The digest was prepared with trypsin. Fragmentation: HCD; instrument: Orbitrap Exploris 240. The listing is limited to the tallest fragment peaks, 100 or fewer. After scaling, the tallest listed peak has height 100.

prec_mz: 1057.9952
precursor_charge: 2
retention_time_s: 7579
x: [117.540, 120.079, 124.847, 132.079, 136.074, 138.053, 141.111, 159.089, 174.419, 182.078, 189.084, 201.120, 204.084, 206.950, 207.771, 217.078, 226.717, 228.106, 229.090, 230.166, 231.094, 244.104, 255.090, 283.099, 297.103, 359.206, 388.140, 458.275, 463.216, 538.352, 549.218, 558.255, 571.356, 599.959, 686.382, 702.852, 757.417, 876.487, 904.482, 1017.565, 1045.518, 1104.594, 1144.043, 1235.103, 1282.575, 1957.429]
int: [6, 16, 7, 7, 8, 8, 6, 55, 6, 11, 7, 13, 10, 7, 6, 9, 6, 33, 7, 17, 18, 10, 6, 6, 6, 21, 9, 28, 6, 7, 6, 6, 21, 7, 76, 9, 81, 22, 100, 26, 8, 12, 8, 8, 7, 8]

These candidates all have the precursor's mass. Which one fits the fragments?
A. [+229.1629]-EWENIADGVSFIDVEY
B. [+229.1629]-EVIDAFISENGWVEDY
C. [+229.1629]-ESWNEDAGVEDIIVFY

It's B: [+229.1629]-EVIDAFISENGWVEDY. Matched fragment ions of the b and y series: 2 for A, 10 for B and 2 for C.

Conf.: almost certain, 99%
Assignments:
b6 904.482
b5 757.417
b4 686.382
immonium W 159.089
b2 458.275
b7 1017.565
a6 876.487
b1 359.206
b3 571.356
cleaved tag 230.166
immonium F 120.079
internal IS 201.120
b8 1104.594
y1 182.078
internal GW 244.104
internal SE 217.078
internal SENG 388.140
immonium Y 136.074
internal SE-28 189.084
y2 297.103